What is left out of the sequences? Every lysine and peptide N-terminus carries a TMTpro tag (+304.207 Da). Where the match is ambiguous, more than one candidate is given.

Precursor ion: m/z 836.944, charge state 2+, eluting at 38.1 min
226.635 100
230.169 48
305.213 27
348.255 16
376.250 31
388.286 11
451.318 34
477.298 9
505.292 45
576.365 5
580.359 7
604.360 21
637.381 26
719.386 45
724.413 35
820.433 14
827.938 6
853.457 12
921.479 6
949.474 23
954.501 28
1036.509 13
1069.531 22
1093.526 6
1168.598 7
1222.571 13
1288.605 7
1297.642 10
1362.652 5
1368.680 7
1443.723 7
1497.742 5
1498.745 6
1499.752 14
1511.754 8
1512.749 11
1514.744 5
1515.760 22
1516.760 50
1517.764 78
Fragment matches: 451.318 y1 | 580.359 y2 | 637.381 y3 | 724.413 y4 | 853.457 y5 | 954.501 y6 | 1069.531 y7 | 1168.598 y8 | 1297.642 y9 | 376.250 b1 | 505.292 b2 | 604.360 b3 | 719.386 b4 | 820.433 b5 | 949.474 b6 | 1036.509 b7 | 1093.526 b8 | 1222.571 b9 | 348.255 a1 | 477.298 a2 | 576.365 a3 | 921.479 a6 | 827.938 precursor-H2O(2+) | 305.213 intact tag
Potential peptides:
  AEVDTESGEK, 0.99
Modified residues: only the fixed ones | Elemental formula: C58[13C]14H119N13[15N]4O27 | Theoretical neutral mass: 1671.8812 Da | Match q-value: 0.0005 | Protein: Isoform 2 of Sarcalumenin (Srl, Q7TQ48-1) | Location: 298-307 | Measured neutral mass: 1671.873 Da

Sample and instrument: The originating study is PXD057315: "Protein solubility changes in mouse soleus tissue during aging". The sample was taken from Mus musculus. Sample conditions: run type: fraction series; material: soleus muscle; fraction: 30. The peptides result from digestion with trypsin. MS instrument: Orbitrap Exploris 480 | fragmentation: HCD.